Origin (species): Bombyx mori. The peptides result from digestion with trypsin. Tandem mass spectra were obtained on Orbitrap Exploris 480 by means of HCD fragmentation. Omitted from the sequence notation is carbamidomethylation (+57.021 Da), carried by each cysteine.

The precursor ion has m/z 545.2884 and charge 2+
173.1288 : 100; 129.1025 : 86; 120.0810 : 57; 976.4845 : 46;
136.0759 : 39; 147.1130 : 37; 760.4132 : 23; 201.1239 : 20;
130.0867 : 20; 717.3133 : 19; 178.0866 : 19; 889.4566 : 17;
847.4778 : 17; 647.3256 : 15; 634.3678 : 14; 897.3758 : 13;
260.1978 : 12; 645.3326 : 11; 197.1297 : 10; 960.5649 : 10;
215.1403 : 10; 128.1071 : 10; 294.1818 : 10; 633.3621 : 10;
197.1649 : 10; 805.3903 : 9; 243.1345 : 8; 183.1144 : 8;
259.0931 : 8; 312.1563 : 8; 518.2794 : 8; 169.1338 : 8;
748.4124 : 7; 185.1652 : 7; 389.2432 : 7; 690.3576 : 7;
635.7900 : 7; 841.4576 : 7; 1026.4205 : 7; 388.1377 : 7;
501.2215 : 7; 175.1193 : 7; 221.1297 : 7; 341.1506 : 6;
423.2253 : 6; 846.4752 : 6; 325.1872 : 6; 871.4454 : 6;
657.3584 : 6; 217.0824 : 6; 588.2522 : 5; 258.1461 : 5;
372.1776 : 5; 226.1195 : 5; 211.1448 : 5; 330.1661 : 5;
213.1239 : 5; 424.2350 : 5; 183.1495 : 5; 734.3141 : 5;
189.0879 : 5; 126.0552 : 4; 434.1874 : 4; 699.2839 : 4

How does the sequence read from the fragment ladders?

Precursor record: m/z 545.2884 | charge 2+ | neutral mass 1088.562 Da.

For the y series, read from the C-terminus and start from water plus a proton (19.018):
y1 147.1130: +128.0952 = K
y2 260.1978: +113.0848 = L/I
y3 389.2432: +129.0454 = E
y4 518.2794: +129.0362 = E
y5 647.3256: +129.0462 = E
y6 760.4132: +113.0876 = L/I
y7 889.4566: +129.0434 = E
y8 976.4845: +87.0279 = S
Interval from the last y ion to the full peptide (MH+): 113.09 = L/I

Series: b; read from: N-terminus; start: a proton (1.007):
b2 201.1239: +200.1166 = a gap that may be L/I + S, or T + V (this step gives no order)
b3 330.1661: +129.0422 = E

The matching sequence is ISELEEELK, which has a calculated mass of 1088.560 Da. The masses do not tell L from I, so that choice is not read from the ladders.

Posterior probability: 0.99
Fragment assignments: 129.1025 is y1-H2O, 130.0867 is y1-NH3, 147.1130 is y1, 173.1288 is a2, 183.1144 is b2-H2O, 201.1239 is b2, 260.1978 is y2, 312.1563 is b3-H2O, 330.1661 is b3, 372.1776 is internal ELE, 388.1377 is internal EEE, 389.2432 is y3, 501.2215 is internal ELEE, 518.2794 is y4, 647.3256 is y5, 760.4132 is y6, 871.4454 is y7-H2O, 889.4566 is y7, 976.4845 is y8